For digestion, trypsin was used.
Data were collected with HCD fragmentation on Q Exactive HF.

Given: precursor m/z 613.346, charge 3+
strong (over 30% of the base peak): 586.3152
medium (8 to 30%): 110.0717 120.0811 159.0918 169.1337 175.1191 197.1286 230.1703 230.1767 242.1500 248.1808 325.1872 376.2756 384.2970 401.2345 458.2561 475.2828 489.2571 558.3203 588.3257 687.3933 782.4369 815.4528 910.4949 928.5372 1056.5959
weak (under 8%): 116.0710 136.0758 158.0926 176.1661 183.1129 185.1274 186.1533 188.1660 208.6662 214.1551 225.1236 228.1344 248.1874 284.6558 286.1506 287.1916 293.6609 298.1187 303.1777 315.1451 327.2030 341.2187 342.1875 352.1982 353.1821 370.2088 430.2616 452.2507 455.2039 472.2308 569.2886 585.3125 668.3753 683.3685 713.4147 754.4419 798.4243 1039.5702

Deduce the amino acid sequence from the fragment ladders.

At charge 3+, a precursor m/z of 613.346 gives a neutral mass of 1837.016 Da.

y series, reading in from the C-terminus, initial value water plus a proton (19.018):
y1 175.1191: +156.1013 = R
y2 303.1777: +128.0586 = Q
y3 489.2571: +186.0794 = W
y4 588.3257: +99.0686 = V
y5 687.3933: +99.0676 = V
y6 815.4528: +128.0595 = Q
y7 928.5372: +113.0844 = L/I
y8 1056.5959: +128.0587 = Q
Spacing between the final y ion and MH+: 781.43 = an open gap

Reading from the N-terminal end, the b series starts at a proton (1.007):
b1 287.1916: +286.1843 = G with the terminal +229.16
b2 401.2345: +114.0429 = N
b3 458.2561: +57.0216 = G
b4 586.3152: +128.0591 = Q
b5 683.3685: +97.0533 = P
b6 782.4369: +99.0684 = V
b7 910.4949: +128.0580 = Q

The sequence assigned to this spectrum is [+229.1629]-GNGQPVQLQVVWQR, and its computed mass is 1837.016 Da. The masses do not tell L from I, so that choice is not read from the ladders.

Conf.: almost certain, 99%
Peak annotations: 158.0926 = y1-17 | 159.0918 = W immonium | 169.1337 = internal-PV-28 | 175.1191 = y1 | 197.1286 = internal-PV | 214.1551 = internal-QL-28 | 228.1344 = internal-VQ | 230.1703 = whole tag | 242.1500 = internal-QL | 286.1506 = y2-17 | 287.1916 = b1 | 303.1777 = y2 | 315.1451 = internal-WQ | 325.1872 = internal-QPV | 327.2030 = internal-QVV | 341.2187 = internal-VQL | 370.2088 = internal-QLQ | 401.2345 = b2 | 430.2616 = a3 | 458.2561 = b3 | 472.2308 = y3-17 | 489.2571 = y3 | 558.3203 = a4 | 569.2886 = b4-17 | 586.3152 = b4 | 588.3257 = y4 | 683.3685 = b5 | 687.3933 = y5 | 754.4419 = a6 | 782.4369 = b6 | 798.4243 = y6-17 | 815.4528 = y6 | 910.4949 = b7 | 928.5372 = y7 | 1039.5702 = y8-17 | 1056.5959 = y8